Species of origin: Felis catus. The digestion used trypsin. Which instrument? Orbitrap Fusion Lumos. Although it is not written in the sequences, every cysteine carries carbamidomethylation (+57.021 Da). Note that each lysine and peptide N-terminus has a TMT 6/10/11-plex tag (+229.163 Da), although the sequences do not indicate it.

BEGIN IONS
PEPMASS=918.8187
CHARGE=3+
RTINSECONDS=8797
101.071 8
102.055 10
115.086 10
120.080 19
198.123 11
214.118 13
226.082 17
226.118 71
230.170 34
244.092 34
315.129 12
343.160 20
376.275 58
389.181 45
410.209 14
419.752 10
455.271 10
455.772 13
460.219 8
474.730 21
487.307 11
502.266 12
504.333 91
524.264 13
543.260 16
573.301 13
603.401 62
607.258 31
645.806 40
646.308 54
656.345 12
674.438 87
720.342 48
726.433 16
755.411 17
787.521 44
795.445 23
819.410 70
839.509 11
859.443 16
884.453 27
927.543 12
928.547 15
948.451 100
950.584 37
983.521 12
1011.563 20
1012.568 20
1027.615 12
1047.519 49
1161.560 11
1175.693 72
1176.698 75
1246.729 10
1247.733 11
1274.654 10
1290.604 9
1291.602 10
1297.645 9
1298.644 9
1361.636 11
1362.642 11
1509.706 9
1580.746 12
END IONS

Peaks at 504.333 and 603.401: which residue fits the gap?
The residue mass of valine (V) is 99.068, which matches the gap of 99.068.

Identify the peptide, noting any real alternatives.
1. DM[+15.9949]DLVEVNEAFAPQYLAVQK	confident, 99%

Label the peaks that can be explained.
101.071: imm Q
102.055: imm E
120.080: imm F
198.123: int(PQ-28)
214.118: int(VN)
226.082: int(NE-18)
226.118: int(PQ)
230.170: cleaved tag
244.092: int(NE)
315.129: int(NEA)
343.160: int(EVN)
376.275: y1
389.181: int(PQY)
460.219: int(APQY)
487.307: y2-17
502.266: int(PQYL)
504.333: y2
543.260: b3-64
573.301: int(PQYLA)
603.401: y3
607.258: b3
656.345: b4-64
674.438: y4
720.342: b4
755.411: b5-64
787.521: y5
819.410: b5
884.453: b6-64
948.451: b6
950.584: y6
983.521: b7-64
1047.519: b7
1161.560: b8
1175.693: y8
1176.698: y8 isotope
1246.729: y9
1247.733: y9 isotope
1290.604: b9
1291.602: b9 isotope
1297.645: b10-64
1298.644: b10-64 isotope
1361.636: b10
1362.642: b10 isotope

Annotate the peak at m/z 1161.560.
The peak at m/z 1161.560 is b8: the first 8 residues (DMDLVEVN), charge 1+.

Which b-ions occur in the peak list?
b3, b4, b5, b6, b7, b8, b9 and b10.

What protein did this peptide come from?
Acetyl-CoA acyltransferase 2 (ACAA2, A0ABI7Y556), residues 313 to 332.

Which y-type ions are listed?
y1, y2, y3, y4, y5, y6, y8 and y9.